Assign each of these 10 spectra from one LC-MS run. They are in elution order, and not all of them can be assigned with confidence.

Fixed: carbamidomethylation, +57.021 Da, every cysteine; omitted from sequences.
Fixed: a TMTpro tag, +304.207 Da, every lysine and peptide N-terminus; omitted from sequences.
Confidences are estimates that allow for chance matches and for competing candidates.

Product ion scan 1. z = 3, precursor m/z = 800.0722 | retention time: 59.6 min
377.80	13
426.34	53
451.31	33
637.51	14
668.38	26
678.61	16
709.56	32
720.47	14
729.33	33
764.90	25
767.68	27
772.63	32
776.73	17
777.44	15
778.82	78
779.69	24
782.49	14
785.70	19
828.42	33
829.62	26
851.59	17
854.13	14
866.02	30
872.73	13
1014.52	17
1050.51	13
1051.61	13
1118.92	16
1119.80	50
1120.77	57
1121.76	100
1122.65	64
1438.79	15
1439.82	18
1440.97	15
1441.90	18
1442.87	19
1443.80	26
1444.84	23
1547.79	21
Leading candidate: QFRN[+0.9840]CMLTTICCGK
Confidence in the match: 60%
Assigned peaks:
m/z 426.34: b4++
m/z 828.42: y4
m/z 729.33: b9++
m/z 451.31: y1
m/z 866.02: b11++
m/z 668.38: y3
m/z 1547.79: y10
m/z 785.70: b10++
m/z 1439.82: b9-H2O
m/z 851.59: b4
m/z 678.61: b8++
m/z 1440.97: b9-H2O isotope
m/z 720.47: b9-H2O++

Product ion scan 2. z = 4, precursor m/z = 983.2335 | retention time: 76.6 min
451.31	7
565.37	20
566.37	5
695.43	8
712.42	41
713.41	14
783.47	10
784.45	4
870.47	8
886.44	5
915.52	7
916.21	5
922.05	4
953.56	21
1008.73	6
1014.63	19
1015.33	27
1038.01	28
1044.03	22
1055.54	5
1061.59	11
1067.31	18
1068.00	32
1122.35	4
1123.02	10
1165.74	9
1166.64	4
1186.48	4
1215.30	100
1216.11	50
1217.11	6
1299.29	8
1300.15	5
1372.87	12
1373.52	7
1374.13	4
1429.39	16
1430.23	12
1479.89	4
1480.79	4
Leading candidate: AGCLEYSTPQGQDCGHTYVPAFITTSAFNK selected as M+1
Confidence in the match: 90%
Protein match: Somatomedin-B and thrombospondin type-1 domain-containing protein (SBSPON, Q8IVN8)
Assigned peaks:
m/z 1215.30: b19++
m/z 712.42: y3
m/z 953.56: y6-H2O
m/z 565.37: y2
m/z 1429.39: b23++
m/z 713.41: y3 isotope
m/z 1372.87: b22++
m/z 783.47: y4
m/z 1165.74: b18++
m/z 1299.29: b21++
m/z 695.43: y3-NH3
m/z 870.47: y5
m/z 451.31: y1
m/z 566.37: y2 isotope
m/z 1055.54: y7-NH3
m/z 1186.48: b8
m/z 784.45: y4 isotope
m/z 1479.89: b24++

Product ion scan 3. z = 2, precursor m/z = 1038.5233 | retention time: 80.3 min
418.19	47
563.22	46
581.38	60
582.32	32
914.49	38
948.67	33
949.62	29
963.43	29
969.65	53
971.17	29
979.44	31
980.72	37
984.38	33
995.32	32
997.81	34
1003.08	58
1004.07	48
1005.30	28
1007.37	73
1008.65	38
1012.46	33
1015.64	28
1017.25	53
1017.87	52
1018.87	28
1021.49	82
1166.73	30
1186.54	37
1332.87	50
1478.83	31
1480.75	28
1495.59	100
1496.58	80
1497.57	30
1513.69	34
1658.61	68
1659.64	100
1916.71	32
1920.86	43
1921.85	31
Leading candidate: IYPVLGTYWDNCNR selected as M+1
Confidence in the match: 20%
Could also be: IYPVLGTYWDN[+0.9840]CNR [10%]; IYPVLGTYWDNCN[+0.9840]R [5%]
Assigned peaks (best match):
m/z 581.38: b2
m/z 418.19: b1
m/z 563.22: y4

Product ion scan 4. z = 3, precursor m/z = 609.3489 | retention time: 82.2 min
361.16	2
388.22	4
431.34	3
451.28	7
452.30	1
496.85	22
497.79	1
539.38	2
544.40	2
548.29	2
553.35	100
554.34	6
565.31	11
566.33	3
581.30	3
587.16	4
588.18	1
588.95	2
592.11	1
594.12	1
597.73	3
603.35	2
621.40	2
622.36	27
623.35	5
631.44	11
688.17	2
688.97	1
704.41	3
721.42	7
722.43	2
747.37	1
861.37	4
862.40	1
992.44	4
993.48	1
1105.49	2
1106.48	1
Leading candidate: N[+0.9840]DIVNMLVGNK
Confidence in the match: 70%
Could also be: NDIVN[+0.9840]MLVGNK [20%]
Protein match: Ras-related protein Rab-18 (RAB18, Q9NP72)
Assigned peaks (best match):
m/z 553.35: b7++
m/z 622.36: y3
m/z 496.85: b6++
m/z 565.31: y2
m/z 631.44: b9++
m/z 721.42: y4
m/z 451.28: y1
m/z 623.35: y3 isotope
m/z 992.44: b6
m/z 861.37: b5
m/z 431.34: b5++
m/z 566.33: y2 isotope
m/z 1105.49: b7
m/z 544.40: b7-H2O++
m/z 548.29: y2-NH3
m/z 722.43: y4 isotope
m/z 862.40: b5 isotope
m/z 747.37: b4
m/z 452.30: y1 isotope
m/z 993.48: b6 isotope
m/z 1106.48: b7 isotope

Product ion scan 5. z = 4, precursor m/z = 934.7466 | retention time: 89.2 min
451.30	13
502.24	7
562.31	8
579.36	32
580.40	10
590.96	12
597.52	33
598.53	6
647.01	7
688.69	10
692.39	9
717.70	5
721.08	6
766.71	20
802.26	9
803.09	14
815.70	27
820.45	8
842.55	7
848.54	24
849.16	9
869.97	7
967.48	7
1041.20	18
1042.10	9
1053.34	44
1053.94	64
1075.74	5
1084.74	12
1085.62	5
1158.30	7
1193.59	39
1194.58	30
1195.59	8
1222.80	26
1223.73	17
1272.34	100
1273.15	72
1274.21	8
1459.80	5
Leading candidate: KNTLN[+0.9840]PYYNESFSFEVPFEQIQK
Confidence in the match: 50%
Could also be: KN[+0.9840]TLNPYYNESFSFEVPFEQIQK [45%]
Protein match: Synaptotagmin-1 (SYT1, P21579)
Assigned peaks (best match):
m/z 1272.34: b16++
m/z 1193.59: y7
m/z 597.52: y7++
m/z 579.36: y2
m/z 1194.58: y7 isotope
m/z 1222.80: b15++
m/z 1041.20: b12++
m/z 451.30: y1
m/z 590.96: b5++
m/z 1084.74: b13++
m/z 580.40: y2 isotope
m/z 692.39: y3
m/z 802.26: b8++ or y4-H2O
m/z 562.31: y2-NH3
m/z 820.45: y4
m/z 967.48: b11++
m/z 1158.30: b14++
m/z 647.01: y8++
m/z 721.08: b7++
m/z 1075.74: b13-H2O++

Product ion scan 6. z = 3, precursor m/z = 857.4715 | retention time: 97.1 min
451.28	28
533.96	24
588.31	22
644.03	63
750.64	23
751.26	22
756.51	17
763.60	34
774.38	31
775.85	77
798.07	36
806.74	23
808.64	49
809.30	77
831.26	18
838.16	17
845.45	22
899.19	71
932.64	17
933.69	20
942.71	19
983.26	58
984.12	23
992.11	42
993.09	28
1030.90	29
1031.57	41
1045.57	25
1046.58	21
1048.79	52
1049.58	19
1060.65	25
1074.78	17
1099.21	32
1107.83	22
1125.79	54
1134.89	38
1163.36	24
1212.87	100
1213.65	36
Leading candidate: SHEILSISDPQTLASVLTAGVQ
Confidence in the match: 99%
Protein match: Retinol-binding protein 3 (RBP3, P10745)
Assigned peaks:
m/z 1212.87: b21++
m/z 899.19: b14++
m/z 644.03: b9++
m/z 983.26: b16-H2O++
m/z 1125.79: b19-H2O++
m/z 1048.79: b17++
m/z 992.11: b16++
m/z 1134.89: b19++
m/z 798.07: b12-H2O++
m/z 1099.21: b18++
m/z 774.38: y8
m/z 1163.36: b20++
m/z 806.74: b12++
m/z 845.45: y9
m/z 588.31: y6
m/z 933.69: b15-H2O++
m/z 942.71: b15++
m/z 756.51: b11++ or y8-H2O

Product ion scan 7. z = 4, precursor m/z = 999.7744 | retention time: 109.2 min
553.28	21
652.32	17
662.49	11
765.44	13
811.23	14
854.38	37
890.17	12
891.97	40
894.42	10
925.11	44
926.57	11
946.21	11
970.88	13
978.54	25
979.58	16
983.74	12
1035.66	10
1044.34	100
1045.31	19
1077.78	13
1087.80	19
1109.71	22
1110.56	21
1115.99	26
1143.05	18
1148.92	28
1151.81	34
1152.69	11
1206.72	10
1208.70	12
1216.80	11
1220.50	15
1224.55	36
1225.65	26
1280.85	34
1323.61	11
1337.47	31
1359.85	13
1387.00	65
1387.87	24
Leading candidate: LSGLTSTLPDTVLSHLFSQEELVN[+0.9840]NTELVQSYR
Confidence in the match: 50%
Could also be: LSGLTSTLPDTVLSHLFSQEELVNN[+0.9840]TELVQSYR [35%]
Protein match: Protein NDRG4 (NDRG4, Q9ULP0)
Assigned peaks (best match):
m/z 1044.34: b17++
m/z 1387.00: b23++
m/z 1224.55: y10
m/z 1151.81: b19++
m/z 1280.85: b21++
m/z 1337.47: b22++
m/z 1225.65: y10 isotope
m/z 978.54: y8-NH3
m/z 1109.71: y9
m/z 553.28: y4
m/z 1087.80: b18++
m/z 652.32: y5
m/z 979.58: y8-NH3 isotope
m/z 1077.78: b8
m/z 970.88: b16++
m/z 765.44: y6
m/z 1323.61: y11
m/z 662.49: y11++
m/z 894.42: y7

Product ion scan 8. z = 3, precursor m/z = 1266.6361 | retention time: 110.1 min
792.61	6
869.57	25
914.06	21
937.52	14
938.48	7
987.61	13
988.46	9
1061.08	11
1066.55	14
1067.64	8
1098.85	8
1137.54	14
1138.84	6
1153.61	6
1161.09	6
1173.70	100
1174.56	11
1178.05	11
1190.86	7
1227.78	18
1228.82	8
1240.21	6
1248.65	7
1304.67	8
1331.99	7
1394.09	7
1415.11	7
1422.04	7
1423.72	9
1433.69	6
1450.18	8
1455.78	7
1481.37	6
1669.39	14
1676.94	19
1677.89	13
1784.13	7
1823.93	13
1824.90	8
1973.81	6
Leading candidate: ATIANMCPEYGATAAFFPVDEVSITYLVQTGR selected as M+1
Confidence in the match: 60%
Assigned peaks:
m/z 914.06: b15++
m/z 1676.94: y15
m/z 937.52: y8
m/z 1066.55: b7
m/z 1137.54: y10
m/z 1677.89: y15 isotope
m/z 1823.93: y16
m/z 987.61: b16++
m/z 1061.08: b17++
m/z 1824.90: y16 isotope
m/z 1067.64: b7 isotope
m/z 1455.78: b10
m/z 938.48: y8 isotope
m/z 1973.81: b16
m/z 1481.37: b25++

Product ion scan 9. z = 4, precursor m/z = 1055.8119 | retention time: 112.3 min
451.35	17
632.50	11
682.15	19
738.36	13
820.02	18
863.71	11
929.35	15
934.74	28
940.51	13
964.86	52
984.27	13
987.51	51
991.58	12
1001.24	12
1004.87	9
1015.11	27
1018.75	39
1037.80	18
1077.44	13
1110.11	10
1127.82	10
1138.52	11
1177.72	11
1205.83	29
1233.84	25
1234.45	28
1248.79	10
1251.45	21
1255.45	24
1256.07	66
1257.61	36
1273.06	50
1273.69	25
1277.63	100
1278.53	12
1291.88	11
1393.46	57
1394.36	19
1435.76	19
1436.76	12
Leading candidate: AFVEQVAN[+0.9840]VVLYSSDYYVKPVAMEEAQEK
Confidence in the match: 45%
Could also be: AFVEQ[+0.9840]VANVVLYSSDYYVKPVAMEEAQEK [10%]
Assigned peaks (best match):
m/z 1393.46: b19++
m/z 964.86: b15++
m/z 934.74: y11++
m/z 1435.76: y10
m/z 682.15: b10++
m/z 451.35: y1
m/z 984.27: y12++
m/z 1436.76: y10 isotope
m/z 632.50: b9++
m/z 863.71: b13++
m/z 1291.88: y17++
m/z 1127.82: b17++

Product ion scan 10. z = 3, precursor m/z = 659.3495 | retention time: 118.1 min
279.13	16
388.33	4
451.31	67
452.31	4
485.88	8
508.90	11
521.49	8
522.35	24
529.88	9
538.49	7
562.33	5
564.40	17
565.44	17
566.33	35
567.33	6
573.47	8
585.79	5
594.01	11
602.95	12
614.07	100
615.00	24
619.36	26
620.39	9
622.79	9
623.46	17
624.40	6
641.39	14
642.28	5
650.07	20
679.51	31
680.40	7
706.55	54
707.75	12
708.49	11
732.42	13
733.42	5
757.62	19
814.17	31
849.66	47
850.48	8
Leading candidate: FDSFADASVLGVLAPY
Confidence in the match: 90%
Protein match: Retinol-binding protein 3 (RBP3, P10745)
Assigned peaks:
m/z 614.07: b9-H2O++
m/z 849.66: b14++
m/z 679.51: b10++
m/z 814.17: b13++
m/z 619.36: y6
m/z 757.62: b12++
m/z 564.40: b8-H2O++
m/z 279.13: y2
m/z 732.42: y7
m/z 529.88: b7++
m/z 620.39: y6 isotope
m/z 622.79: b9++
m/z 573.47: b8++
m/z 733.42: y7 isotope
m/z 562.33: y5

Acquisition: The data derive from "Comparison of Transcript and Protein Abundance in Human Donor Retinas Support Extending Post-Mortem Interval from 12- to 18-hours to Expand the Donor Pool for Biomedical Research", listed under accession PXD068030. Material from Homo sapiens was analysed. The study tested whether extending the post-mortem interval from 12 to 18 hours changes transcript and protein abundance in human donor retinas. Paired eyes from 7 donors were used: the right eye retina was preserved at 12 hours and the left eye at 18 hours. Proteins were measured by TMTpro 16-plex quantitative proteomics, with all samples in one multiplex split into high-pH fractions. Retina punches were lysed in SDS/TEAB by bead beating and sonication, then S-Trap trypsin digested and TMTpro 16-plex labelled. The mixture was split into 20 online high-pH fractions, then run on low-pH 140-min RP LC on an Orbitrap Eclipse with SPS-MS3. Sample conditions: material: retina (macular punch inferior to fovea); mixed in multiplex: post-mortem interval 12 h and 18 h, 7 donors; fraction: high pH fraction 31% acetonitrile. Enzyme used for proteolysis: trypsin. Tandem mass spectra were obtained on Orbitrap Eclipse by means of CID fragmentation. Fragments were measured at unit resolution, so match them within 0.5 m/z.